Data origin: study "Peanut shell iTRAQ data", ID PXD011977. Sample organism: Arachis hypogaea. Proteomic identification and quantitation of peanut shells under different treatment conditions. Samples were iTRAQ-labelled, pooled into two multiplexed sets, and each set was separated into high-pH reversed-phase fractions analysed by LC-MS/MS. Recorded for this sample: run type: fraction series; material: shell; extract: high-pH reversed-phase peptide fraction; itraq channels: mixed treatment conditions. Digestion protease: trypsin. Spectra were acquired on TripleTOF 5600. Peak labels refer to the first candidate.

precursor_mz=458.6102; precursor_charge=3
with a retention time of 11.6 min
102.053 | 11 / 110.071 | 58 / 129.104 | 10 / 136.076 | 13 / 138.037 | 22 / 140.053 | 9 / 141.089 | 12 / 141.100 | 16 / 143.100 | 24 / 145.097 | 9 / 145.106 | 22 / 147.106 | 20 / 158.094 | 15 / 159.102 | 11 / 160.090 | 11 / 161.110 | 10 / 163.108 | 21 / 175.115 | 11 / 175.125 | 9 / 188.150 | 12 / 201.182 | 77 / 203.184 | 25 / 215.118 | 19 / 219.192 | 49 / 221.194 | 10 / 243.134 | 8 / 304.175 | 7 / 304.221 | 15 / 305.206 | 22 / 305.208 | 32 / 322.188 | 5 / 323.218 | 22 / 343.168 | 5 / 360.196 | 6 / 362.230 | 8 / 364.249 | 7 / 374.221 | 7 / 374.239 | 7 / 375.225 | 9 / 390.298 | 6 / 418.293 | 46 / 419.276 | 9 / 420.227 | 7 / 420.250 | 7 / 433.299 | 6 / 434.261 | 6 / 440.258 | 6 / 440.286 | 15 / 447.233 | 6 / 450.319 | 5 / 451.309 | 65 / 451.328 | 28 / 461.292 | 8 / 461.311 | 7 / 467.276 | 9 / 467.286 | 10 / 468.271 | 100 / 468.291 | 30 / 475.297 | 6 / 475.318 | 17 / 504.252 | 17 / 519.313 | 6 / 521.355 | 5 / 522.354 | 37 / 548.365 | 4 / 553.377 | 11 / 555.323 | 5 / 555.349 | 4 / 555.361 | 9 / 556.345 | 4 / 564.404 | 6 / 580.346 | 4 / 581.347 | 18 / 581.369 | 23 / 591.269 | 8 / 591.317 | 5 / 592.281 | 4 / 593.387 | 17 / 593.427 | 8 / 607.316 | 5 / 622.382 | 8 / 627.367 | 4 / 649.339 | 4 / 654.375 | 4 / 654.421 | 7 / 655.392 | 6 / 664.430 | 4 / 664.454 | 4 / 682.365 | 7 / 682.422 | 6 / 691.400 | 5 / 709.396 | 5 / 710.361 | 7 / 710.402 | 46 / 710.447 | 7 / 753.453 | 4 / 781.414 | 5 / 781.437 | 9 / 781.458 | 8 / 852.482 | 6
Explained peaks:
* 136.08 = imm Y
* 440.29 = a1
* 468.27 = b1
* 522.35 = y2
* 581.37 = b2
* 593.39 = y3
* 664.43 = y4
* 710.40 = b3
* 781.44 = b4
* 852.48 = b5
Matches:
* [+304.2054]-YIEAAAK[+304.2054] (prob. 0.98)
Modified residues: an iTRAQ 8-plex tag on the N-terminus and an iTRAQ 8-plex tag on K7; Elemental formula: C49[13C]14H104N14[15N]2O17; Share of listed intensity explained: 19%; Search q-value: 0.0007; Neutral mass: 1372.809 Da
Likely co-fragmented peptide: [+304.2054]-LGFSASGSAGGR, charge 3, m/z 457.58; its peaks: y4 360.20, y5 447.23, b2 475.32, y6 504.25, b3 622.38